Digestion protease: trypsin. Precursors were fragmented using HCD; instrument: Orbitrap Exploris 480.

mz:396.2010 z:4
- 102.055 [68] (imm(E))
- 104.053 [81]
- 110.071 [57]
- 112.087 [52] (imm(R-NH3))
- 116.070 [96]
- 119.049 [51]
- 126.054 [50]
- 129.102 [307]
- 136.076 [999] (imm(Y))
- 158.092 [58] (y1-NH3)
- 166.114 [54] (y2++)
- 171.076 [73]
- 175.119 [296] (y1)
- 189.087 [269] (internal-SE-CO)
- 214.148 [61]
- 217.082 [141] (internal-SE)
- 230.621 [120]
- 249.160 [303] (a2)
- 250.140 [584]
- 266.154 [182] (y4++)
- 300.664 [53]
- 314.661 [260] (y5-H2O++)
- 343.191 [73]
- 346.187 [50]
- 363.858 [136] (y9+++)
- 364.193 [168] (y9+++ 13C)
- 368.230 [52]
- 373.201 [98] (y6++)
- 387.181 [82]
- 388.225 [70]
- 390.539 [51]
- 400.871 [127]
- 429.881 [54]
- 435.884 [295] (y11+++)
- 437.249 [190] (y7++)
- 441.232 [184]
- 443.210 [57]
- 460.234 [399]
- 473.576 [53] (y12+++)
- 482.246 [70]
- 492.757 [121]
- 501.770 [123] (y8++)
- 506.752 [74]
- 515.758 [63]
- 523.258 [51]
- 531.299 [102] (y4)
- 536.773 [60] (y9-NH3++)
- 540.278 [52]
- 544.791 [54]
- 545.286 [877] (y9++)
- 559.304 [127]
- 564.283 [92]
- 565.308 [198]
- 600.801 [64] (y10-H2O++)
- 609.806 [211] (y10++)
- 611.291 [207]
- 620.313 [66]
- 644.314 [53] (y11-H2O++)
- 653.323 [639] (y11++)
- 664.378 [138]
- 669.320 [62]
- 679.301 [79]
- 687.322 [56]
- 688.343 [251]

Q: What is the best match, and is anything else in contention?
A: YISESEKVDAERR
Reliability: 0.99

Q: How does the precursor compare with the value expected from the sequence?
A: A theoretical m/z of 396.2021 puts the error at -2.9 ppm.

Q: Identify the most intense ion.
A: Identity of m/z 136.076: imm(Y) - the immonium ion of tyrosine.